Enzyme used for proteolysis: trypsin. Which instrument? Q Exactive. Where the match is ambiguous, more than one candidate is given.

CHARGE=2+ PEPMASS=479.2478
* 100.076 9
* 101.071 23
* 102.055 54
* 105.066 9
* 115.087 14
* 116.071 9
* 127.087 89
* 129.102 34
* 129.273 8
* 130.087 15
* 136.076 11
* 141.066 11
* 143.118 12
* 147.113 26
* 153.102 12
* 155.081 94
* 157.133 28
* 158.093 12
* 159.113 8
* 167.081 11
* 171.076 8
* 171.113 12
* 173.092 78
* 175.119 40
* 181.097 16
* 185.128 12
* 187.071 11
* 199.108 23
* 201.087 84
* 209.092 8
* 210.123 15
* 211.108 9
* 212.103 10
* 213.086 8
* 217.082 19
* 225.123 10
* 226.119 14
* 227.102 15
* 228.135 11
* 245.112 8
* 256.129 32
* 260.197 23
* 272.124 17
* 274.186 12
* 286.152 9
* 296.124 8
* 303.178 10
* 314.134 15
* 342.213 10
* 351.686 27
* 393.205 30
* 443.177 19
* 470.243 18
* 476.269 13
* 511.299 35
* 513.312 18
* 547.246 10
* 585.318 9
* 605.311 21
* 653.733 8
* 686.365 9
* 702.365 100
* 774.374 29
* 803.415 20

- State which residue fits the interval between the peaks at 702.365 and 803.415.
  Here the gap is 101.050, a match for threonine (T) with its residue mass of 101.048.

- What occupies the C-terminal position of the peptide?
  Lysine, i.e. K.

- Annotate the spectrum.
  147.113 → y1
260.197 → y2
476.269 → y4
605.311 → y5
702.365 → y6
351.686 → y6^2
803.415 → y7
155.081 → b2
256.129 → b3
129.102 → y1-18
130.087 → y1-17
393.205 → y7-18^2
127.087 → a2
228.135 → a3
470.243 → precursor-18^2
296.124 → internal PES-18
314.134 → internal PES
443.177 → internal PESE
102.055 → immonium E

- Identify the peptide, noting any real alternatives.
  GPTPESELK - firm, 99%

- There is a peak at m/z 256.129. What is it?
  The m/z 256.129 peak is b3, meaning the first 3 residues (GPT), charge 1+.

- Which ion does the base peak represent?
  For m/z 702.365, the assignment is y6: the last 6 residues (PESELK), charge 1+.

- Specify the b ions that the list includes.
  b2 and b3.

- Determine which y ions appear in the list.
  y1, y2, y4, y5, y6 and y7.